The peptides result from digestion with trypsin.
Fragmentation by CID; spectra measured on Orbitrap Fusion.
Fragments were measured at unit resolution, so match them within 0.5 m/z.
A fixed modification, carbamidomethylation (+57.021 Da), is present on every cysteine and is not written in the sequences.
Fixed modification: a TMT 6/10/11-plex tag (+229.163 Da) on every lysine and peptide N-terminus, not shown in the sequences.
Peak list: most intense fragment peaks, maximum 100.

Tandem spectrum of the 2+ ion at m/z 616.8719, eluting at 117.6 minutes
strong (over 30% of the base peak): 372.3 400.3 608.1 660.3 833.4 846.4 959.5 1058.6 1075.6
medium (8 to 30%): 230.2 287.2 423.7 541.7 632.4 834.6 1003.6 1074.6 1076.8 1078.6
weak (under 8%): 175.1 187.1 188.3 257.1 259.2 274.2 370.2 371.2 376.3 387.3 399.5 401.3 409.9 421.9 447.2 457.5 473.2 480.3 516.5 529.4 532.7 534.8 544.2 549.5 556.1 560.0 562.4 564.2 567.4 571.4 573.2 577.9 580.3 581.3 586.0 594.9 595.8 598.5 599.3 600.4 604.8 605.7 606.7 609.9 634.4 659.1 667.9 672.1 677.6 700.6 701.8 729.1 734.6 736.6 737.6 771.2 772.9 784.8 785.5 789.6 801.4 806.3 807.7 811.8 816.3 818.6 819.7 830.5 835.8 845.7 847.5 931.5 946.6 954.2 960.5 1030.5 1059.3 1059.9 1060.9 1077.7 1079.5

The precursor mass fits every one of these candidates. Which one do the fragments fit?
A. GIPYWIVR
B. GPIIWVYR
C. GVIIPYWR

A (GIPYWIVR). The b and y ions that match come to 13 for A, 5 for B and 6 for C.

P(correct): 0.99
Fragment matches:
- 175.1: y1
- 257.1: y2-NH3
- 259.2: a1
- 287.2: b1
- 370.2: y3-NH3
- 372.3: a2
- 387.3: y3
- 400.3: b2
- 401.3: b2 isotope
- 608.1: prec-H2O++
- 632.4: a4
- 660.3: b4
- 736.6: y5
- 737.6: y5 isotope
- 833.4: y6
- 834.6: y6 isotope
- 846.4: b5
- 847.5: b5 isotope
- 931.5: a6
- 946.6: y7
- 959.5: b6
- 960.5: b6 isotope
- 1058.6: b7